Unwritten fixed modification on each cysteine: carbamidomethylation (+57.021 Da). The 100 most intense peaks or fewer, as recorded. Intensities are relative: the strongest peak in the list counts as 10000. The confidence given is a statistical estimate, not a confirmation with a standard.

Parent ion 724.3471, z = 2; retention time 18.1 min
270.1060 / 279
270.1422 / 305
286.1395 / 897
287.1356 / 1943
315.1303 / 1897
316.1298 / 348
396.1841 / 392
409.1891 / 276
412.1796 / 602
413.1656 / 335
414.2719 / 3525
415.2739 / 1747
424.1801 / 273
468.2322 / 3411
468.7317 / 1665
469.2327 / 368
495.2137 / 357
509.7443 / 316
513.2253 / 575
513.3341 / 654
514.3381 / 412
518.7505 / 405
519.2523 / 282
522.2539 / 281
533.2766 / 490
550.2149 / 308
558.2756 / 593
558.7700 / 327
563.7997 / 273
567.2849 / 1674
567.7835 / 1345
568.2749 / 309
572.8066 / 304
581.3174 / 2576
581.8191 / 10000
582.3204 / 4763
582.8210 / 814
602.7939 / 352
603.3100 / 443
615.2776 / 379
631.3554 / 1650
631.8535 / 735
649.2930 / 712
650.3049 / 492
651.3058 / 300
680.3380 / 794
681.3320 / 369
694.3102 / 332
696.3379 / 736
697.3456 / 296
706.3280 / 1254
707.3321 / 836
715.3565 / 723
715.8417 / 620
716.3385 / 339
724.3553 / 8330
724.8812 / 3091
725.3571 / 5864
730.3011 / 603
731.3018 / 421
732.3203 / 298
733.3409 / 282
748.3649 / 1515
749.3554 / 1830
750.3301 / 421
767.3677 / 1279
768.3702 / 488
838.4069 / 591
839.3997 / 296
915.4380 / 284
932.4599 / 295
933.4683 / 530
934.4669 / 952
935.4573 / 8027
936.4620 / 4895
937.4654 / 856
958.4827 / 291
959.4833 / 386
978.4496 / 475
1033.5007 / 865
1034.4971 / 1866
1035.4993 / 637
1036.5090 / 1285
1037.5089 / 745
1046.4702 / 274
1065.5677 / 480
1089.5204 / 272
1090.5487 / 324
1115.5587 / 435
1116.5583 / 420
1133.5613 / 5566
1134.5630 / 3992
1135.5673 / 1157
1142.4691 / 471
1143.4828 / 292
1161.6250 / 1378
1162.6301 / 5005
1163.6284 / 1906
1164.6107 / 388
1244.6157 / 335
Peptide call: AGDAPTPASFTQER - 99%
Mods: none
Theoretical neutral mass: 1446.6739 Da
Error: +4.0 ppm
Bond coverage: 8 of 13
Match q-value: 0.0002
Protein: Non-ribosomal peptide synthetase/polyketide synthase (MXAN_3779, Q1D5W2)
Protein positions: 693-706
Cleavage: one end was not made by the enzyme
Stretches of unproven order: A1-D3, T11-R14
Fragment matches:
y4 533.2766
y5 680.3380
y6 767.3677
y7 838.4069
y8 935.4573
y8 2+ 468.2322
y9 1036.5090
y9 2+ 518.7505
y10 1133.5613
y10 2+ 567.2849
y11 2+ 602.7939
b4 315.1303
b5 412.1796
b6 513.2253
b8 681.3320
b10 915.4380
y2-NH3 287.1356
y6-H2O 749.3554
y9-H2O 2+ 509.7443
y10-H2O 1115.5587
y10-H2O 2+ 558.2756
y10-NH3 2+ 558.7700
b6-H2O 495.2137
b9-H2O 750.3301
prec-NH3 2+ 715.8417
y8 2+ iso1 468.7317
y8 2+ iso2 469.2327
y9 2+ iso1 519.2523
y10 2+ iso1 567.7835
prec-NH3 2+ iso1 716.3385
y6 iso1 768.3702
y8 iso1 936.4620
y8 iso2 937.4654
y9 iso1 1037.5089
y10-H2O iso1 1116.5583
y10 iso1 1134.5630
y10 iso2 1135.5673

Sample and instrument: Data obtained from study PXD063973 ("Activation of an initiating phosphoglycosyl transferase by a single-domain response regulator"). The sample derives from Myxococcus xanthus DK 1622. Sample conditions: strain: DK1622 background; material: cells. For digestion, trypsin was used. Acquisition details: instrument Orbitrap Exploris 480, fragmentation HCD.